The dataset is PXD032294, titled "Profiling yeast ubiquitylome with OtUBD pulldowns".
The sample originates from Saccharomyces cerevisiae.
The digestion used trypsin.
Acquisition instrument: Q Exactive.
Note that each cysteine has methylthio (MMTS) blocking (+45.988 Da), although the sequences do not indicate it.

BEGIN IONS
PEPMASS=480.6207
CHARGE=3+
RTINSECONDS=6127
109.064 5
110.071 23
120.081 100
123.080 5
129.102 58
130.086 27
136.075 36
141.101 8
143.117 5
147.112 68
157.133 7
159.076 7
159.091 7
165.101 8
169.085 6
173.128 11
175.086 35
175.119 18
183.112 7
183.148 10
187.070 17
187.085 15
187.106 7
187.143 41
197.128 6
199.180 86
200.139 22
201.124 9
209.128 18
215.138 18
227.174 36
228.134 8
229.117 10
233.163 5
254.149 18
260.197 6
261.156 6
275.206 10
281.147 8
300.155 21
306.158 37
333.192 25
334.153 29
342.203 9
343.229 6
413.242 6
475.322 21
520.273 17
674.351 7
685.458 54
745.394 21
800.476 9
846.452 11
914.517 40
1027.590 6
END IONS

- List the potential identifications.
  {"LLDAINDPISIKK": "99%"}

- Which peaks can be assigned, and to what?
  147.11 -> y_1 +K | 275.21 -> y_2 +K | 475.32 -> y_4 +SI | 685.46 -> y_6 +PI | 343.23 -> y_6 2+ | 800.48 -> y_7 +D | 914.52 -> y_8 +N | 1027.59 -> y_9 +I | 227.17 -> b_2 +LL | 342.20 -> b_3 +D | 413.24 -> b_4 +A | 129.10 -> y_1-H2O | 130.09 -> y_1-NH3 | 199.18 -> a_2 | 300.16 -> int(LDA)

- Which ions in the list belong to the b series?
  b2, b3 and b4.

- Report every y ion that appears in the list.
  y1, y2, y4, y6, y7, y8 and y9.